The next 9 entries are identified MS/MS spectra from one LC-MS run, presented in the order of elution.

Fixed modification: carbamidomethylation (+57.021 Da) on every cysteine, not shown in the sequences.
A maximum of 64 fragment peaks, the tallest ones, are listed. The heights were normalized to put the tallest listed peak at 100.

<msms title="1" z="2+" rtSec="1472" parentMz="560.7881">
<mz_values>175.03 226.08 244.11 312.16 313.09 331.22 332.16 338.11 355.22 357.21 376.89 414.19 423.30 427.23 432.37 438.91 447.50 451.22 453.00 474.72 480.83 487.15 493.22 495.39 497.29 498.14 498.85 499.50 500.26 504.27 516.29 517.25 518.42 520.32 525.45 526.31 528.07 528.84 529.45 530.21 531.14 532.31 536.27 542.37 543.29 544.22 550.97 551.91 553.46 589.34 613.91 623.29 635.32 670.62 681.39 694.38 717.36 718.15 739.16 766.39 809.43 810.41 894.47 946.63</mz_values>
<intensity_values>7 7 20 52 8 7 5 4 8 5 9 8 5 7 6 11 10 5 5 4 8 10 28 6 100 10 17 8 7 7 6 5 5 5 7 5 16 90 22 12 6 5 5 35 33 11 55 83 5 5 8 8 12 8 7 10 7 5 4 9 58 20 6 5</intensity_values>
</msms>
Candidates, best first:
1. ILQMHAN(deam)HR 99%
Calculated mass: 1119.5607 Da | Mass error: +0.8 ppm | Explained intensity: 29% | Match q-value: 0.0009 | Protein match: Elongation factor G (fusA, A0A7V9ZAA2) | Position in protein: 354-362 | Residues the ladder does not order: none
Peaks accounted for: 175.03 y1 +R | 312.16 y2 +H | 427.23 y3 +N(deam) | 635.32 y5 +HA | 766.39 y6 +M | 894.47 y7 +Q | 504.27 y8++ +L | 355.22 b3 +ILQ | 623.29 b5 +MH | 694.38 b6 +A | 809.43 b7 +N(deam) | 551.91 prec-H2O++ | 810.41 b7 13C

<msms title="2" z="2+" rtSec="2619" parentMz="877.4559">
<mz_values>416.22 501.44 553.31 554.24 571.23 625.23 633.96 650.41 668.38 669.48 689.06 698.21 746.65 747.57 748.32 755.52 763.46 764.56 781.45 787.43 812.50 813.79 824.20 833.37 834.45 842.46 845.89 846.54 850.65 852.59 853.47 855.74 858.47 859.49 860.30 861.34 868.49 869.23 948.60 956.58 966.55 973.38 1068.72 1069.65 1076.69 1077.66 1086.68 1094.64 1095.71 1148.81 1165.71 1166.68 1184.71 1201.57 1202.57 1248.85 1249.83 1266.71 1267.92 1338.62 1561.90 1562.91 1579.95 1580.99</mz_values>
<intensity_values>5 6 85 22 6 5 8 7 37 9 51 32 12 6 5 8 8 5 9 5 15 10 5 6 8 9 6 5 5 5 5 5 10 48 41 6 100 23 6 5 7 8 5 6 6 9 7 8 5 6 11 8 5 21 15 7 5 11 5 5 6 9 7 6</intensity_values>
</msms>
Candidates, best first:
1. MIDGATAQNALN(deam)HIKR 99%
Calculated mass: 1752.8941 Da | Mass error: +1.8 ppm | Explained intensity: 71% | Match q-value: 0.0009 | Protein match: Dihydrolipoamide acetyltransferase component of pyruvate dehydrogenase complex (HNR31_000919, A0A7W0BZI2) | Position in protein: 408-423 | Residues the ladder does not order: M1-I2, G4-A5, I14-K15
Peaks accounted for: 416.22 y3 +IKR | 553.31 y4 +H | 668.38 y5 +N(deam) | 781.45 y6 +L | 852.59 y7 +A | 966.55 y8 +N | 1094.64 y9 +Q | 1165.71 y10 +A | 1266.71 y11 +T | 633.96 y11++ | 698.21 y13++ +GA | 755.52 y14++ +D | 973.38 b10 | 1086.68 b11 +L | 1201.57 b12 +N(deam) | 1338.62 b13 +H | 1579.95 b15 +IK | 650.41 y5-H2O | 763.46 y6-H2O | 834.45 y7-H2O | 948.60 y8-H2O | 1076.69 y9-H2O | 1077.66 y9-NH3 | 689.06 y13-H2O++ | 746.65 y14-H2O++ | 571.23 b6-H2O | 1069.65 b11-NH3 | 1561.90 b15-H2O | 1562.91 b15-NH3 | 868.49 prec-H2O++ | 869.23 prec-NH3++ | 554.24 y4 13C | 669.48 y5 13C | 764.56 y6-H2O 13C | 1095.71 y9 13C | 1166.68 y10 13C | 1202.57 b12 13C | 1580.99 b15 13C

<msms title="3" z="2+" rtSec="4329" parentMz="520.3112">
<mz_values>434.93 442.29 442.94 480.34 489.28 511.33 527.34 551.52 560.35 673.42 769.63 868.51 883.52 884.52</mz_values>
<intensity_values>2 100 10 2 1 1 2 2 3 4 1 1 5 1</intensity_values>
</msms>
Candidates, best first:
1. GVPIIADGGIK 90%
Calculated mass: 1038.6073 Da | Mass error: +0.5 ppm | Explained intensity: 84% | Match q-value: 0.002 | Protein match: Inosine-5'-monophosphate dehydrogenase (guaB, A0A7V9ZA86) | Position in protein: 335-345 | Residues the ladder does not order: G1-V2, P3-I4, A6-K11
Peaks accounted for: 560.35 y6 | 673.42 y7 +I | 883.52 y9 +PI | 442.29 y9++ | 480.34 b5 | 884.52 y9 13C

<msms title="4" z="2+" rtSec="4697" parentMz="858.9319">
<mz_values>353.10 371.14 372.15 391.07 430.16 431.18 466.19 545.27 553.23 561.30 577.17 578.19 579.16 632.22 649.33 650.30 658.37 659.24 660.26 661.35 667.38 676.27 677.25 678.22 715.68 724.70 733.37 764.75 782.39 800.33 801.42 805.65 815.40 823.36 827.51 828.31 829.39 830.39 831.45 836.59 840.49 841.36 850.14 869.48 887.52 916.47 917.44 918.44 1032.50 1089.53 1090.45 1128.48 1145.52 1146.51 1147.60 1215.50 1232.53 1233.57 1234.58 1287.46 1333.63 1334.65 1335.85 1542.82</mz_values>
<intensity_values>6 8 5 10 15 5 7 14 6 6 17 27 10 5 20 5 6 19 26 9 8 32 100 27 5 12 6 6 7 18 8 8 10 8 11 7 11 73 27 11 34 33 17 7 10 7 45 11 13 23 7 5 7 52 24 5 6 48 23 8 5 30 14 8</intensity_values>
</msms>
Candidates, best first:
1. IGVLTSGGDSPGMN(deam)AAIR 98%
Calculated mass: 1715.8512 Da | Mass error: -1.2 ppm | Explained intensity: 53% | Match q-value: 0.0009 | Protein match: ATP-dependent 6-phosphofructokinase (pfkA, A0A7W0BXP1) | Position in protein: 4-21 | Residues the ladder does not order: I1-L4, A15-I17
Peaks accounted for: 430.16 y4 | 545.27 y5 +N(deam) | 676.27 y6 +M | 733.37 y7 +G | 830.39 y8 +P | 917.44 y9 +S | 1032.50 y10 +D | 1089.53 y11 +G | 1146.51 y12 +G | 1233.57 y13 +S | 1334.65 y14 +T | 800.33 b9 | 887.52 b10 +S | 1287.46 b14 | 1542.82 b17 +AAI | 658.37 y6-H2O | 1128.48 y12-H2O | 1215.50 y13-H2O | 466.19 b5-H2O | 553.23 b6-H2O | 667.38 b8-H2O | 782.39 b9-H2O | 869.48 b10-H2O | 850.14 prec-H2O++ | 431.18 y4 13C | 801.42 b9 13C | 831.45 y8 13C | 918.44 y9 13C | 1090.45 y11 13C | 1147.60 y12 13C | 1234.58 y13 13C

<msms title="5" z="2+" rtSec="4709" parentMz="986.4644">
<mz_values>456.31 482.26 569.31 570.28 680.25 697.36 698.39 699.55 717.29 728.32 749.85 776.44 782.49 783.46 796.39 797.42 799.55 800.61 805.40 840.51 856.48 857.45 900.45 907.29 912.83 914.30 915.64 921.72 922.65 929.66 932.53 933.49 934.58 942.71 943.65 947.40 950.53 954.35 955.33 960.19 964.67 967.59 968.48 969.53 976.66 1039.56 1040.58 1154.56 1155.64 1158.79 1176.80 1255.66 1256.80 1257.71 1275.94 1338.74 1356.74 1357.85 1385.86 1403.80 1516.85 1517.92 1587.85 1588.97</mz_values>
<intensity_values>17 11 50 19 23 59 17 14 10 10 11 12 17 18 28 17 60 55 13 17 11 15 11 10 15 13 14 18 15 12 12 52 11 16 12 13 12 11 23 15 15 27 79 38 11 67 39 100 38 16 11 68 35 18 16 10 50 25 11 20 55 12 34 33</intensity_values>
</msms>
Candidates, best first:
1. LTGIACTTN(deam)GWVQSYGSR 95%
Calculated mass: 1970.9156 Da | Mass error: -0.7 ppm | Explained intensity: 54% | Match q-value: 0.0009 | Protein match: 5-methyltetrahydropteroyltriglutamate--homocysteine methyltransferase (metE, A0A7V9Z791) | Position in protein: 499-516 | Residues the ladder does not order: L1-I4, G10-W11, Y15-R18
Peaks accounted for: 482.26 y4 | 569.31 y5 +S | 697.36 y6 +Q | 796.39 y7 +V | 1039.56 y9 +GW | 1154.56 y10 +N(deam) | 1255.66 y11 +T | 1356.74 y12 +T | 1516.85 y13 +C | 1587.85 y14 +A | 456.31 b5 | 717.29 b7 +CT | 933.49 b9 +TN(deam) | 1403.80 b13 | 570.28 y5 13C | 698.39 y6 13C | 797.42 y7 13C | 934.58 b9 13C | 1040.58 y9 13C | 1155.64 y10 13C | 1256.80 y11 13C | 1357.85 y12 13C | 1517.92 y13 13C | 1588.97 y14 13C

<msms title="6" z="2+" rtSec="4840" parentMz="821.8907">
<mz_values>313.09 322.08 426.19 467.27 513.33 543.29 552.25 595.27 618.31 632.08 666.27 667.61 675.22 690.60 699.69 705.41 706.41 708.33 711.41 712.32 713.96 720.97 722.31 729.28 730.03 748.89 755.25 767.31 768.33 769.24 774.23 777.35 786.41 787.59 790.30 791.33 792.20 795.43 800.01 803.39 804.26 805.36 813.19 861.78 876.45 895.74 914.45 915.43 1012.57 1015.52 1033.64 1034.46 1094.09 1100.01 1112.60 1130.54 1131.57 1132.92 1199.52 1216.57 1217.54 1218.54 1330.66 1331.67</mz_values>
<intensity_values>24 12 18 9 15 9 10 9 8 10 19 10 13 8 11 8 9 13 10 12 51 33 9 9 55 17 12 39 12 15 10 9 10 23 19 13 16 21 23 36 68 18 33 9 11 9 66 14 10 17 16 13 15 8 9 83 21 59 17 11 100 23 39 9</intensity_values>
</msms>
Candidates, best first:
1. AIQISN(deam)TFTNDDFR 99%
Calculated mass: 1641.7635 Da | Mass error: +2.1 ppm | Explained intensity: 52% | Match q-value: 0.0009 | Protein match: 2,3-bisphosphoglycerate-independent phosphoglycerate mutase (gpmI, A0A7W0C0R1) | Position in protein: 265-278 | Residues the ladder does not order: F13-R14
Peaks accounted for: 322.08 y2 +FR | 552.25 y4 +DD | 666.27 y5 +N | 767.31 y6 +T | 914.45 y7 +F | 1015.52 y8 +T | 1130.54 y9 +N(deam) | 1217.54 y10 +S | 1330.66 y11 +I | 730.03 y12++ +Q | 786.41 y13++ +I | 313.09 b3 +AIQ | 426.19 b4 +I | 513.33 b5 +S | 876.45 b8 +N(deam)TF | 1199.52 y10-H2O | 720.97 y12-H2O++ | 711.41 b7-H2O | 712.32 b7-NH3 | 813.19 prec-H2O++ | 768.33 y6 13C | 915.43 y7 13C | 1131.57 y9 13C | 1218.54 y10 13C | 1331.67 y11 13C

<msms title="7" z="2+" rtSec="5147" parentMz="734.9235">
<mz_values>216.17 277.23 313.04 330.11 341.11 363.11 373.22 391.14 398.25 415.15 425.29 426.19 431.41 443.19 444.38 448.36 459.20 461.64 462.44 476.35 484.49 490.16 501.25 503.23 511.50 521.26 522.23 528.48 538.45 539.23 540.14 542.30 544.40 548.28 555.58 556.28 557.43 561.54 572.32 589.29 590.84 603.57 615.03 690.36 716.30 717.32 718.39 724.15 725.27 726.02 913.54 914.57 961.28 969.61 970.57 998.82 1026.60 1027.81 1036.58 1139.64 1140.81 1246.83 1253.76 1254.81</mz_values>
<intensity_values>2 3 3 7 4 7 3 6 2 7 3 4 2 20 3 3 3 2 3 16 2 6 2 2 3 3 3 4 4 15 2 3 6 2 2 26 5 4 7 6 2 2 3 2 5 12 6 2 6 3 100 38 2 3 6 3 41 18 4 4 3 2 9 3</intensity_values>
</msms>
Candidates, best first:
1. SQNIIPVTLELGGK 90%
Calculated mass: 1467.8297 Da | Mass error: +1.9 ppm | Explained intensity: 65% | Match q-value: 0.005 | Protein match: Putative aldehyde dehydrogenase AldA (HNR31_001308, A0A7W0BY09) | Position in protein: 253-266 | Residues the ladder does not order: S1-Q2, P6-V7, T8-L9, E10-K14
Peaks accounted for: 503.23 y5 | 717.32 y7 +TL | 913.54 y9 +PV | 1026.60 y10 +I | 1139.64 y11 +I | 1253.76 y12 +N | 216.17 b2 +SQ | 330.11 b3 +N | 443.19 b4 +I | 556.28 b5 +I | 313.04 b3-NH3 | 425.29 b4-H2O | 426.19 b4-NH3 | 539.23 b5-NH3 | 415.15 a4 | 444.38 b4 13C | 540.14 b5-NH3 13C | 557.43 b5 13C | 718.39 y7 13C | 914.57 y9 13C | 1140.81 y11 13C | 1254.81 y12 13C

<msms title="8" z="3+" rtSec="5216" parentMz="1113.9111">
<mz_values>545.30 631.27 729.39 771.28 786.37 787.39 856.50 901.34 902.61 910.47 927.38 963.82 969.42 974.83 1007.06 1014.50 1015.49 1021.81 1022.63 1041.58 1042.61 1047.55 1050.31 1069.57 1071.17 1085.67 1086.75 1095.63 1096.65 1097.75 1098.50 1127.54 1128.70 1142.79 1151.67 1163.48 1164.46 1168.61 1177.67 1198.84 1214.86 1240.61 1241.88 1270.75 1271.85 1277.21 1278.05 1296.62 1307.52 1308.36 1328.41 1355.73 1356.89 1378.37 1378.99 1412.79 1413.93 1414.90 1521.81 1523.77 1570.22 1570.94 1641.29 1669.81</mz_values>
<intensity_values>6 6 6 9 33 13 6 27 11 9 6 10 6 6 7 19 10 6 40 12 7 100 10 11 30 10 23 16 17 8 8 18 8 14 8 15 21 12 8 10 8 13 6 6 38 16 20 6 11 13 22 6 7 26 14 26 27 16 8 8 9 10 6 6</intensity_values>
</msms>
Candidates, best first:
1. AGAPTDATIEQLKPYLEKGDILIDGGNTYFK isolated at M+1 99%
Calculated mass: 3337.7082 Da | Explained intensity: 50% | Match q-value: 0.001 | Protein match: 6-phosphogluconate dehydrogenase, decarboxylating (HNR31_000106, A0A7W0BYS0) | Position in protein: 76-106 | Residues the ladder does not order: A1-G2, T5-D6, T8-E10, P14-K18, G26-K31
Peaks accounted for: 729.39 y6 | 786.37 y7 +G | 901.34 y8 +D | 1014.50 y9 +I | 1127.54 y10 +L | 1240.61 y11 +I | 1355.73 y12 +D | 1412.79 y13 +G | 1142.79 y20++ | 1378.37 y24++ | 1413.93 y25++ +A | 1521.81 y27++ +TD | 1570.22 y28++ +P | 1047.55 y28+++ | 1071.17 y29+++ +A | 927.38 b10 | 1168.61 b12 +QL | 1296.62 b13 +K | 1050.31 b20++ | 1163.48 b22++ +IL | 1277.21 b24++ +ID | 1151.67 b12-NH3 | 787.39 y7 13C | 1015.49 y9 13C | 1128.70 y10 13C

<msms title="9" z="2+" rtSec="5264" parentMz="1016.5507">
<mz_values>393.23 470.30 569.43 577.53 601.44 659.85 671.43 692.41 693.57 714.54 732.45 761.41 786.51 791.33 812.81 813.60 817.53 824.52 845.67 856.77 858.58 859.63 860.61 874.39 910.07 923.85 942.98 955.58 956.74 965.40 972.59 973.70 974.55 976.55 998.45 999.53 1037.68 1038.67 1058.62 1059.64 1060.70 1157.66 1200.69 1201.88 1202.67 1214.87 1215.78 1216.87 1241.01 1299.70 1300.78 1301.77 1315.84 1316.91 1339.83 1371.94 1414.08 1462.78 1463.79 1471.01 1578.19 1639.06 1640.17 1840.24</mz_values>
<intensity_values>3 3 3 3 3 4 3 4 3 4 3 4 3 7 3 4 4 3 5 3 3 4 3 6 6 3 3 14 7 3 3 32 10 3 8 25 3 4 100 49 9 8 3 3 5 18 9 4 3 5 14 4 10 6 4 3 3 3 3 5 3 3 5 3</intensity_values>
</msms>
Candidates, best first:
1. VILQDFTGVPAVVDLASMR isolated at M+1 99%
Calculated mass: 2030.0870 Da | Explained intensity: 63% | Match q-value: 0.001 | Protein match: Aconitate hydratase (HNR31_003237, A0A7V9Z9G2) | Position in protein: 87-105 | Residues the ladder does not order: V1-I2, L3-D5, P10-V12, L15-A16, S17-R19
Peaks accounted for: 393.23 y3 +SMR | 577.53 y5 +LA | 692.41 y6 +D | 791.33 y7 +V | 1058.62 y10 +PAV | 1157.66 y11 +V | 1214.87 y12 +G | 1315.84 y13 +T | 1462.78 y14 +F | 910.07 y17++ +LQD | 569.43 b5 | 817.53 b7 +FT | 874.39 b8 +G | 973.70 b9 +V | 1339.83 b13 | 1639.06 b16 +DLA | 955.58 b9-H2O | 956.74 b9-H2O 13C | 974.55 b9 13C | 1059.64 y10 13C | 1215.78 y12 13C | 1316.91 y13 13C | 1463.79 y14 13C

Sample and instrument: The sample material stems from Thermaerobacillus caldiproteolyticus. Secreted proteases of a thermophilic deep-sea hydrothermal vent bacterium were surveyed to understand its role in organic nitrogen degradation. The strain was grown in casein medium and the culture supernatant proteome was analysed in a single run. Culture supernatant after 12 h at 55°C in casein medium; proteins precipitated with TCA/acetone, denatured in guanidine-HCl, reduced, alkylated, trypsin digested, ZipTip C18 desalted; LC-MS/MS on LTQ Orbitrap Elite. Sample details: strain: 1A02591; material: culture supernatant (secretome); medium: casein medium (0.3% casein, 0.2% yeast extract, artificial seawater, pH 7.5); time: 12 h growth at 55°C; extract: TCA/acetone precipitated proteins, trypsin digest; genome: JAEILW000000000. Digestion was done with trypsin. Instrument: LTQ Orbitrap Elite; fragmentation: CID. Fragment m/z values are accurate only to about 0.5.